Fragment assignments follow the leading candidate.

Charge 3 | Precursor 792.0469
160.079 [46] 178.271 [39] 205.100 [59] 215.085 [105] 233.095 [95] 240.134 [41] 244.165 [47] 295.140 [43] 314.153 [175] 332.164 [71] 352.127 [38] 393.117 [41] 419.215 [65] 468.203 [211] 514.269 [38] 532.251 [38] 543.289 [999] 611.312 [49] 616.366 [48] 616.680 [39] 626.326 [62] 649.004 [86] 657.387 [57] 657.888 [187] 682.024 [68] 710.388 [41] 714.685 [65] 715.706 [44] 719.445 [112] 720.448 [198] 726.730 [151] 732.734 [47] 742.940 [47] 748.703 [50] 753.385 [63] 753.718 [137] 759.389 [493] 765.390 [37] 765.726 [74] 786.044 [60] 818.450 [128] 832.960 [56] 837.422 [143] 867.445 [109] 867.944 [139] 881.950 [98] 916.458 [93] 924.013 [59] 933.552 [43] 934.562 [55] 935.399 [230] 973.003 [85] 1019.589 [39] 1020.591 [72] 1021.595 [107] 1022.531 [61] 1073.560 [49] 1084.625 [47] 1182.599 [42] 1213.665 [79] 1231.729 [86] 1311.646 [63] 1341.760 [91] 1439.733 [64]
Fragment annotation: 543.289 = y5+, 935.399 = y8+ +PNT(ph), 468.203 = y8++, 532.251 = y9++ +K, 881.950 = y15++, 714.685 = y18+++ +VIS(ph), 233.095 = b2+ +MT, 332.164 = b3+ +V, 1182.599 = b10+, 1311.646 = b11+ +E, 1439.733 = b12+ +K, 626.326 = y6-H3PO4+, 837.422 = y8-H3PO4+, 419.215 = y8-H3PO4++, 832.960 = y15-H3PO4++, 973.003 = y17-H3PO4++, 1022.531 = y18-H3PO4++, 215.085 = b2-H2O+, 314.153 = b3-H2O+, 514.269 = b5-H3PO4+, 710.388 = b7-H3PO4+, 1084.625 = b10-H3PO4+, 1213.665 = b11-H3PO4+, 1341.760 = b12-H3PO4+, 867.445 = b15-H3PO4++, 205.100 = a2+, 759.389 = parent-H3PO4+++, 786.044 = parent-H2O+++, 393.117 = int PNT(ph), 867.944 = b15-H3PO4++ iso1
Matches:
* MTVIS(ph)PVKFVEKPNT(ph)PPSSR: almost certain
Modifications: phosphorylation on S5 and phosphorylation on T15
Chemical formula: C99H166N26O35P2S
Precursor mass error: -0.7 ppm
Intensity explained: 61%
Observed mass: 2373.119 Da

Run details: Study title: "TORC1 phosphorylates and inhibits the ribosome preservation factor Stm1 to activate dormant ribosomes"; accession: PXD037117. The study's record names Saccharomyces cerevisiae and Homo sapiens. Sample conditions: extract: phosphopeptides (Fe(III)-IMAC enrichment). The measurements were made on Orbitrap Fusion Lumos.